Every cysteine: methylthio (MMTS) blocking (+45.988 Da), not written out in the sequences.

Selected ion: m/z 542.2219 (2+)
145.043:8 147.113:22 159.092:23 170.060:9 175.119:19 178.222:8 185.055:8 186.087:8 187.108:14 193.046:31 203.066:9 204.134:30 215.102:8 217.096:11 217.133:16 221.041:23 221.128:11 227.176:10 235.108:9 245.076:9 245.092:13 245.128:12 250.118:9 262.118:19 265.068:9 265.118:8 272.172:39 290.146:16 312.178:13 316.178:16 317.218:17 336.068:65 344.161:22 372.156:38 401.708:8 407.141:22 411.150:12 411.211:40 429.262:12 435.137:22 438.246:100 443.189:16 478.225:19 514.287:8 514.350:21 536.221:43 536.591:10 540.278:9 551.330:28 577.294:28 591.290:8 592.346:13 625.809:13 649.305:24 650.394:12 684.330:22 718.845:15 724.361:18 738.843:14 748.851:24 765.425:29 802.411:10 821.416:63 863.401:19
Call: CADVLPS(+79.97)PR, secure, 99%
Modified residues: phosphorylation on S7
Precursor error: +0.2 ppm
Cleavages seen: 6 of 8
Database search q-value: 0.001
Source protein: DNA topoisomerase 2-alpha (Top2a, Q01320)
Organism: Mus musculus
Precursor neutral mass: 1082.429 Da
Explained peaks: 175.119 (y1), 193.046 (a2), 221.041 (b2), 272.172 (y2), 336.068 (b3), 407.141 (a4), 435.137 (b4), 438.246 (y4-H3PO4), 536.221 (y4), 551.330 (y5-H3PO4), 649.305 (y5), 650.394 (y6-H3PO4), 765.425 (y7-H3PO4), 863.401 (y7)

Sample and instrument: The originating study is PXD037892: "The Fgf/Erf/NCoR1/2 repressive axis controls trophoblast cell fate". The material is from Mus musculus. Sample details: strain: TSGFP trophoblast stem cell line; material: trophoblast stem cells; genotype: Tbl1x-3xFlag overexpression; treatment: PD0325901; dose: 3 µM; extract: anti-FLAG co-immunoprecipitation of nuclear extract, on-bead digest; method: Orbitrap Fusion Lumos. Cleavage enzyme: trypsin. The technique used to fragment the peptides was HCD.